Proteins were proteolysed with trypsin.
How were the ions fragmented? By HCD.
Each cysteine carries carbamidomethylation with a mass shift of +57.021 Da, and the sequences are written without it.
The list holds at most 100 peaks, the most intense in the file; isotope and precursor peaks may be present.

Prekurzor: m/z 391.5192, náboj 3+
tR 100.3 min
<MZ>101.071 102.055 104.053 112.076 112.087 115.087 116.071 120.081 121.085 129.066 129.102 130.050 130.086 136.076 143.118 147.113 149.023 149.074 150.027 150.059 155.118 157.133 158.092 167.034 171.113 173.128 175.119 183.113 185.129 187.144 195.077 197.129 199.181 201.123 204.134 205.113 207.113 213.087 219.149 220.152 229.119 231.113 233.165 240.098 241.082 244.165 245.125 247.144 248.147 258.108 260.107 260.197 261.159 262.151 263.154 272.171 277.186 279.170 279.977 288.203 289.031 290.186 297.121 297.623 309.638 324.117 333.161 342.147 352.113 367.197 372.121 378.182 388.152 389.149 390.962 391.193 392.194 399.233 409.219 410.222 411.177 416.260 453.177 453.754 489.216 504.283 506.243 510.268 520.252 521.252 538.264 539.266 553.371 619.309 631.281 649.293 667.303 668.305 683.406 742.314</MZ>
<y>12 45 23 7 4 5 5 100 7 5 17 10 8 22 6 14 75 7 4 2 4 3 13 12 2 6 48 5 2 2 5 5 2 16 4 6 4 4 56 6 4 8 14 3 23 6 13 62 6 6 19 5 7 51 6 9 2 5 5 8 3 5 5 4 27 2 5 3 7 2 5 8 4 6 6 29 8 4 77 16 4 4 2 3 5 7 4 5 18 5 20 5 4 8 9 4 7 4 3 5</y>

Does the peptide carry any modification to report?
No, none.

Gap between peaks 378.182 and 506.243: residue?
A difference of 128.061 is observed; it matches glutamine (Q), residue mass 128.059.

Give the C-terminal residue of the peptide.
R, that is, arginine.

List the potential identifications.
1. FVMQEEFSR (0.99)

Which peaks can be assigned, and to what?
| m/z | ion |
|---|---|
| 175.119 | y1 |
| 262.151 | y2 |
| 409.219 | y3 |
| 205.113 | y3++ |
| 538.264 | y4 |
| 667.303 | y5 |
| 247.144 | b2 |
| 378.182 | b3 |
| 506.243 | b4 |
| 158.092 | y1-NH3 |
| 245.125 | y2-NH3 |
| 520.252 | y4-H2O |
| 649.293 | y5-H2O |
| 489.216 | b4-NH3 |
| 219.149 | a2 |
| 240.098 | internal-QE-H2O |
| 258.108 | internal-QE |
| 260.107 | internal-MQ |
| 389.149 | internal-MQE |
| 101.071 | imm Q |
| 102.055 | imm E |
| 104.053 | imm M |
| 112.087 | imm R-NH3 |
| 120.081 | imm F |
| 121.085 | imm F iso1 |
| 220.152 | a2 iso1 |
| 248.147 | b2 iso1 |
| 263.154 | y2 iso1 |
| 410.222 | y3 iso1 |
| 521.252 | y4-H2O iso1 |
| 539.266 | y4 iso1 |
| 668.305 | y5 iso1 |